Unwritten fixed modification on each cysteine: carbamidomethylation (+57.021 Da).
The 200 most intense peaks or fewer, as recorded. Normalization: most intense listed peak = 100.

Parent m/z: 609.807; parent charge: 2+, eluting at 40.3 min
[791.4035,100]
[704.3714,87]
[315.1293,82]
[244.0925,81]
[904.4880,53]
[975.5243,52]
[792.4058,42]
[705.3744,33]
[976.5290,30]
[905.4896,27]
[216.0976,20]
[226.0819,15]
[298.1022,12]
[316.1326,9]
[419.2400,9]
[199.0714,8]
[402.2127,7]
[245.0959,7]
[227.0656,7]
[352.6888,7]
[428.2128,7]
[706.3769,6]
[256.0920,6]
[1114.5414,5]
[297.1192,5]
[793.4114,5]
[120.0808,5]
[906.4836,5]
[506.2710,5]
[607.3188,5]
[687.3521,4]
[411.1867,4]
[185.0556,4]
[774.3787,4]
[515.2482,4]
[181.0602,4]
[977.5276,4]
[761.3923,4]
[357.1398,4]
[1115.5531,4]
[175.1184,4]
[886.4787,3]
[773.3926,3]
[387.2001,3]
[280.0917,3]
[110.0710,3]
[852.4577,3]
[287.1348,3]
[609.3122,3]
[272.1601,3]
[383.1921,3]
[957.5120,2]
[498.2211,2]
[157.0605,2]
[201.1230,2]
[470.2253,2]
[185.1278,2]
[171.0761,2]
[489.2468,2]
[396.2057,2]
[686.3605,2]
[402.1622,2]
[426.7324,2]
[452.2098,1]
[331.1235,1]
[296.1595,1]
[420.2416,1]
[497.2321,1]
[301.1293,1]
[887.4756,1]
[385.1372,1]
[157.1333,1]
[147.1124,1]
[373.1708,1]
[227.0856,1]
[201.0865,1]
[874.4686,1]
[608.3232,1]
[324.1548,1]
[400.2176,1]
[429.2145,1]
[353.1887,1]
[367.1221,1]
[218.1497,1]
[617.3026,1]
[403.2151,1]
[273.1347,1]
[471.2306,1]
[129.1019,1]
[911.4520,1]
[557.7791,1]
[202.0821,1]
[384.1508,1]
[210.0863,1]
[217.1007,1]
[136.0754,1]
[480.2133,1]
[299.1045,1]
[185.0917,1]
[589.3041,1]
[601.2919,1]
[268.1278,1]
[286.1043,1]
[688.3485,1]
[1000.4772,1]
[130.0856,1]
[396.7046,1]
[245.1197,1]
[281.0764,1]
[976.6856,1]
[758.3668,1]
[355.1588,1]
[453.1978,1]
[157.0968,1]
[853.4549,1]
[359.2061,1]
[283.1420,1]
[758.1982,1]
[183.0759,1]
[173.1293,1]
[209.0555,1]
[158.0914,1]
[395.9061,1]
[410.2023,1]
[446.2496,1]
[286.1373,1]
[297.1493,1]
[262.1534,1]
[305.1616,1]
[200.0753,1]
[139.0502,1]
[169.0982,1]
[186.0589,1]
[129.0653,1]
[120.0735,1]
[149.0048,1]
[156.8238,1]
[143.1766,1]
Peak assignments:
- y(1) +R, 175.1184
- y(3) +PF, 419.2400
- y(4) +S, 506.2710
- y(5) +T, 607.3188
- y(6) +P, 704.3714
- y(6)^2, 352.6888
- y(7) +S, 791.4035
- y(7)^2, 396.2057
- y(8) +L, 904.4880
- y(9) +A, 975.5243
- b(2) +NE, 244.0925
- b(3) +A, 315.1293
- b(4) +L, 428.2128
- b(5) +S, 515.2482
- y(1)-17, 158.0914
- y(2)-17, 305.1616
- y(3)-17, 402.2127
- y(4)-17, 489.2468
- y(5)-18, 589.3041
- y(6)-18, 686.3605
- y(7)-18, 773.3926
- y(7)-17, 774.3787
- y(7)-18^2, 387.2001
- y(8)-18, 886.4787
- y(9)-18, 957.5120
- b(2)-18, 226.0819
- b(2)-17, 227.0656
- b(3)-18, 297.1192
- b(3)-17, 298.1022
- b(4)-18, 410.2023
- b(4)-17, 411.1867
- b(5)-18, 497.2321
- b(5)-17, 498.2211
- a(2), 216.0976
- a(3), 287.1348
- a(4), 400.2176
- parent-17^2, 601.2919
- int. SP-28, 157.0968
- int. AL-28, 157.1333
- int. LS-28, 173.1293
- int. EA-18, 183.0759
- int. SP, 185.0917
- int. AL, 185.1278
- int. EA, 201.0865
- int. LS, 201.1230
- int. SPT-18, 268.1278
- int. ALS, 272.1601
- int. SPT, 286.1373
- int. SPTS, 373.1708
- int. PTSP, 383.1921
- F immonium, 120.0808
- a(2) isotope, 217.1007
- b(2)-18 isotope, 227.0856
- b(2) isotope, 245.0959
- b(3)-17 isotope, 299.1045
- b(3) isotope, 316.1326
- y(6)^2 isotope, 353.1887
- y(7)^2 isotope, 396.7046
- y(3)-17 isotope, 403.2151
- y(3) isotope, 420.2416
- b(4) isotope, 429.2145
- y(5) isotope, 608.3232
- y(6) isotope, 705.3744
- y(6) 2nd isotope, 706.3769
- y(7) isotope, 792.4058
- y(7) 2nd isotope, 793.4114
- y(8)-18 isotope, 887.4756
- y(8) isotope, 905.4896
- y(9) isotope, 976.5290
- y(9) 2nd isotope, 977.5276
Best match: NEALSPTSPFR
How sure: secure, 99%
Modified residues: none; Elemental formula: C53H83N15O18; Monoisotopic mass: 1217.6041 Da; Order not shown by the fragments: N1-E2, P9-F10

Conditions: Sample species: Homo sapiens. Which fragmentation method? HCD.